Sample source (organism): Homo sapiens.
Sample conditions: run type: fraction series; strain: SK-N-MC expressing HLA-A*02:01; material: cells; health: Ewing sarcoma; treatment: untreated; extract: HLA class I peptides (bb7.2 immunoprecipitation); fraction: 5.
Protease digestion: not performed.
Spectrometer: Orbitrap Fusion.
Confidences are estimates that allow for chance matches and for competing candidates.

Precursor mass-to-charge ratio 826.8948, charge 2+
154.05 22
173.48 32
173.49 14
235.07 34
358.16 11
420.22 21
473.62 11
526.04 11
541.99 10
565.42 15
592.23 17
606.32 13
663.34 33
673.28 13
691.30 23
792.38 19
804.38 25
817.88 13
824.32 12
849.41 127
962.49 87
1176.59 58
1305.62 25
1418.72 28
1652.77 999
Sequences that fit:
1. SM[Oxidation]IEDVLGEGSVSASR - 0.99
Mods: oxidation on M2; Chemical formula: C66H113N19O28S; Calculated monoisotopic mass: 1651.7723 Da; Error: +1.7 ppm; Backbone bonds with an ion: 10 of 15; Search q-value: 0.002; Source protein: Eukaryotic translation initiation factor 4E transporter (EIF4ENIF1, Q9NRA8); Location: 321-336; Neutral mass: 1651.775 Da; Order not shown by the fragments: S1-M2, S11-V12, S13-R16
Ion assignments: 1652.77 is parent, 849.41 is y9, 962.49 is y10, 1176.59 is y12, 235.07 is b2, 663.34 is y7, 1418.72 is y14, 804.38 is b7, 1305.62 is y13, 691.30 is b6, 420.22 is y4, 792.38 is y8, 592.23 is b5, 606.32 is y6, 817.88 is parent-H2O^2+, 673.28 is b6-H2O, 358.16 is internal IED